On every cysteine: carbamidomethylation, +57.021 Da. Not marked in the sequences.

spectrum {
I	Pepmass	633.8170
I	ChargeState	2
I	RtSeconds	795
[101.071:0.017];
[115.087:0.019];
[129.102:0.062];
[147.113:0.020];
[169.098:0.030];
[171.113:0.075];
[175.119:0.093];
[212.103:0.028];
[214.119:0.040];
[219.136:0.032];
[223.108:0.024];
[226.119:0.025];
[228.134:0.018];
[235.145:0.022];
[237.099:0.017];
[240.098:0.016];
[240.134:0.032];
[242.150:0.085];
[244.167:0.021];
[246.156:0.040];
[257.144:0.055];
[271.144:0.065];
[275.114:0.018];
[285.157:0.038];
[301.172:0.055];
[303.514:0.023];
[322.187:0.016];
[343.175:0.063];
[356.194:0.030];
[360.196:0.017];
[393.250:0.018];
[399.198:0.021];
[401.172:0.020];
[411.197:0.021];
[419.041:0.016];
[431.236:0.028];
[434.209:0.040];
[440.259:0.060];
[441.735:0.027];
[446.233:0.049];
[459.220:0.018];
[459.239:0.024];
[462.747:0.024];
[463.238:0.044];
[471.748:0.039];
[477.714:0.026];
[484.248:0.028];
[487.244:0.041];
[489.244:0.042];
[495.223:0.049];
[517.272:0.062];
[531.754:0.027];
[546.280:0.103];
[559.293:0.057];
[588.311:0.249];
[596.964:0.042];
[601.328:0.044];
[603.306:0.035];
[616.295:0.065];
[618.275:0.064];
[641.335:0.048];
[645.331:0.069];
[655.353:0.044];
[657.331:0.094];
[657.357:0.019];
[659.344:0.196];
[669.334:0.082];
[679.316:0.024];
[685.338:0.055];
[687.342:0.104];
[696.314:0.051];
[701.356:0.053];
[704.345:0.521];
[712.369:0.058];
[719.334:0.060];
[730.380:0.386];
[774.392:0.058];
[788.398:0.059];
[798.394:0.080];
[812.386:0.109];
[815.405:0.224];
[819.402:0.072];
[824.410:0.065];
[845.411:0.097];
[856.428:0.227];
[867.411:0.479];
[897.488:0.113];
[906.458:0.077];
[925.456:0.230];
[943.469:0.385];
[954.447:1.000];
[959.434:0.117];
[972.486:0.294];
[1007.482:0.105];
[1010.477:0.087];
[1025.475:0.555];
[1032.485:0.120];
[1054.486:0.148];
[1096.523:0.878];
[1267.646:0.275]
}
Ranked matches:
1) AVAASYASSHFR - 99%
Mods: none; Molecular formula: C56H83N17O17; Monoisotopic mass: 1265.6153 Da; Precursor mass error: +3.3 ppm; Explained intensity: 39%; Cleavages seen: 9 of 11; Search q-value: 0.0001; Protein match: Uncharacterized protein (CHLRE_06g278221v5, A0A2K3DP79); Organism: Chlamydomonas reinhardtii
Ions assigned: 171.113 b2, 175.119 y1, 242.150 b3, 322.187 y2, 434.209 y7^2, 459.239 y3, 546.280 y4, 704.345 y6, 867.411 y7, 954.447 y8, 1007.482 y9-H2O, 1025.475 y9, 1096.523 y10

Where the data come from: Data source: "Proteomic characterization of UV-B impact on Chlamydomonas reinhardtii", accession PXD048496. The biological material was derived from Chlamydomonas reinhardtii. Experimental condition: material: cells, membrane-enriched pellet; treatment: control (UV-B blocked); time: 16 h; medium: High Salt Medium. Digest: trypsin. The instrument used was Q Exactive HF.